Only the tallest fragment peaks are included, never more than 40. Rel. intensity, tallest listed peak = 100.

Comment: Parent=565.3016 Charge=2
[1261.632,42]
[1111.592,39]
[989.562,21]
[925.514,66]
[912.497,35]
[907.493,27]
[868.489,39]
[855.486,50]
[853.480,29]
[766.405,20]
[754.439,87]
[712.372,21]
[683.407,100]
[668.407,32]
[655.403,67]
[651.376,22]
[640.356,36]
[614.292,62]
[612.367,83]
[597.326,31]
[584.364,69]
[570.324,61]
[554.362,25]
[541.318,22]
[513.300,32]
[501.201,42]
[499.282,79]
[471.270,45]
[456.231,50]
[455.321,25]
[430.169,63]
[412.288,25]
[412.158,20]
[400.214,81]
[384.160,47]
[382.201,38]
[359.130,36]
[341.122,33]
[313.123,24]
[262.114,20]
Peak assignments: 262.114 [y2] | 400.214 [b4] | 499.282 [b5] | 612.367 [b6] | 683.407 [b7] | 754.439 [b8] | 868.489 [b9] | 925.514 [b10] | 359.130 [y3-NH3] | 430.169 [y4-NH3] | 501.201 [y5-NH3] | 614.292 [y6-NH3] | 912.497 [y9-NH3] | 382.201 [b4-H2O] | 907.493 [b10-H2O] | 584.364 [a6] | 655.403 [a7] | 412.288 [int. KAVL]
First choice: AEKAVLAANGW
Probability correct: 99%
PTMs: none | Elemental formula: C51H80N14O15 | Calculated monoisotopic mass: 1128.5928 Da | Bonds covered: 7 of 10 | Order taken from the database: A1-A4

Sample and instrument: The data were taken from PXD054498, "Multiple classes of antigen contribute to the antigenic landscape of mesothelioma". Organism of origin: Homo sapiens. Recorded for this sample: material: pleural effusion cells; clinical group: epithelioid malignant pleural mesothelioma; extract: HLA class I peptides (W6/32 immunoprecipitation). Protease: none. The instrument used was Bruker Daltonics timsTOF series.